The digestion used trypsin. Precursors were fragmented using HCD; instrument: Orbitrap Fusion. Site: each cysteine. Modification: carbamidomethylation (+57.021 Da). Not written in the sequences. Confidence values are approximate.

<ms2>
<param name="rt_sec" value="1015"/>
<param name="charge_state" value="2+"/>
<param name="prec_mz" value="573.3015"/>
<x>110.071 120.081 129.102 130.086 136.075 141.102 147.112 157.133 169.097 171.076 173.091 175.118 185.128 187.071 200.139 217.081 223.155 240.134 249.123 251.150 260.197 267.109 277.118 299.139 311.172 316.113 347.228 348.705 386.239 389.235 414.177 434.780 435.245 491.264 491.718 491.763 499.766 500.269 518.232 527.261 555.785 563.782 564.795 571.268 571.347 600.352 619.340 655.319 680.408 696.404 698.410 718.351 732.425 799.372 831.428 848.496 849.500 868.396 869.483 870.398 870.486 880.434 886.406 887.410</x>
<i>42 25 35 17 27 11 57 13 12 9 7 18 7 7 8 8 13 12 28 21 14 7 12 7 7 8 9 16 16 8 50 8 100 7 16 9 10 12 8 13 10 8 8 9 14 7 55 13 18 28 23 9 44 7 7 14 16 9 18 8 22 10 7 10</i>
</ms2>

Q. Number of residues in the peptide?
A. It contains 10 residues.

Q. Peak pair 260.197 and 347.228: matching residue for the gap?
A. gap=87.031; residue=serine (S); residue mass=87.032

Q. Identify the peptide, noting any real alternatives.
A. FEHLSNASIK, 99%

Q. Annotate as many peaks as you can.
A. 435.245 = y8++, 147.112 = y1, 619.340 = y6, 414.177 = b3, 732.425 = y7, 110.071 = H immonium, 129.102 = y1-H2O, 249.123 = a2, 120.081 = F immonium, 251.150 = internal HL, 869.483 = y8, 130.086 = y1-NH3, 260.197 = y2, 527.261 = b4, 223.155 = internal HL-CO, 500.269 = y9++ isotope, 277.118 = b2, 499.766 = y9++, 347.228 = y3, 868.396 = b8-H2O, 886.406 = b8, 799.372 = b7, 267.109 = internal EH

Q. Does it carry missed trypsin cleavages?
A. No missed sites.

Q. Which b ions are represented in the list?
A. b2, b3, b4, b7 and b8.

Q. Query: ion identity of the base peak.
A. The peak at m/z 435.245 comes from y8++, that is, the last 8 residues (HLSNASIK), charge 2+.

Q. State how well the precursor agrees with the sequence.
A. The m/z should be 573.3011 in theory, so the error is +0.7 ppm.